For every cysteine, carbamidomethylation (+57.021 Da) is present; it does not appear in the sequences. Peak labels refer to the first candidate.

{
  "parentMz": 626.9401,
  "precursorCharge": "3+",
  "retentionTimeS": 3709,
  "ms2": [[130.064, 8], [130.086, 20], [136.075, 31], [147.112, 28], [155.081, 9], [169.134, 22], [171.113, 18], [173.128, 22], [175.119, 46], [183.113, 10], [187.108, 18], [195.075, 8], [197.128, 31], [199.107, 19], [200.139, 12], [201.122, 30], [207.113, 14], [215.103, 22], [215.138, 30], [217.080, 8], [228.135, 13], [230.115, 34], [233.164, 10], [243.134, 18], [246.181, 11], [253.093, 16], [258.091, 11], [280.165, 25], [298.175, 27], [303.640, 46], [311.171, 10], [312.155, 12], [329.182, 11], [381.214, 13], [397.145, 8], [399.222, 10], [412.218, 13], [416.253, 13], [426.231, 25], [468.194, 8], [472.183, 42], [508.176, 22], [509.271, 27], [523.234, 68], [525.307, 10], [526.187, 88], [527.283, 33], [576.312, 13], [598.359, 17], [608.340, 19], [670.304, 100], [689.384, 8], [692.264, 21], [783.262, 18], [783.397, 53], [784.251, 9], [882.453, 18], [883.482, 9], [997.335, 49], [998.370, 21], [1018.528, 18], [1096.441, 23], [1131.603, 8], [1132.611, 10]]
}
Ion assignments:
175.119: y1
523.234: y5
670.304: y6
783.397: y7
882.453: y8
253.093: b2
397.145: b4
526.187: b5
783.262: b7
1096.441: b10
508.176: b5-H2O
472.183: int. PCVD
Best candidate: HDGSEPCVDVLFGD(-18.01)GHR
Reliability: 0.85
Modified residues: dehydration on D14
Theoretical neutral mass: 1877.8115 Da
Matched intensity: 35%
Cleavages seen: 9 of 16
Protein match: Large ribosomal subunit protein mL53 (MRPL53, Q96EL3)
Location: 57-73

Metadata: Species in the dataset: Caenorhabditis elegans and Homo sapiens. Peptides were produced with trypsin as the protease. Spectra from Q Exactive HF, fragmentation method HCD.